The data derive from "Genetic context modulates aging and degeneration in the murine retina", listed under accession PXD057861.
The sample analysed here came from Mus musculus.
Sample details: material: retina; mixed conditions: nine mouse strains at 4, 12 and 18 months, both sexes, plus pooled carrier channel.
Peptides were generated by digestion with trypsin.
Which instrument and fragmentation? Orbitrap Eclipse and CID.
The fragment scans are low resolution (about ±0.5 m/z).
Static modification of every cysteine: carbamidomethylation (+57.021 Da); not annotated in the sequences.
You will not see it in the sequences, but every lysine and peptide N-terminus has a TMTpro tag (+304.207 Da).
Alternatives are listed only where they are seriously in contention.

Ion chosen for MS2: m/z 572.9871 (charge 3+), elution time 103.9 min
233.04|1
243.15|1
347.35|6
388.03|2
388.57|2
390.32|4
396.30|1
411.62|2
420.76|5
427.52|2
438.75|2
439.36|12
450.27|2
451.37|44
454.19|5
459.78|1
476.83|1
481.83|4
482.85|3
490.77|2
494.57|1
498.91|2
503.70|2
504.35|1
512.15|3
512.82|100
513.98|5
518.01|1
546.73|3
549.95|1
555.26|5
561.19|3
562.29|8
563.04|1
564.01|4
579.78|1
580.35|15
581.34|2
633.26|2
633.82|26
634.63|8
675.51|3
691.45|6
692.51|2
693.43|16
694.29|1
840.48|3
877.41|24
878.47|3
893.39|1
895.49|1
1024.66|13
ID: DAEAWFLEK (confidence 50%); DAEAWFIEK (confidence 50%)
Precursor neutral mass: 1715.939 Da
Fragment ions, assuming the first:
- 347.35: y(3)++
- 420.76: y(4)++
- 439.36: b(5)++
- 451.37: y(1)+
- 512.82: b(6)++
- 562.29: y(2)-H2O+
- 580.35: y(2)+
- 581.34: y(2)+ isotope
- 633.82: b(8)++
- 675.51: y(3)-H2O+
- 691.45: b(4)+
- 692.51: b(4)+ isotope
- 693.43: y(3)+
- 694.29: y(3)+ isotope
- 840.48: y(4)+
- 877.41: b(5)+
- 878.47: b(5)+ isotope
- 1024.66: b(6)+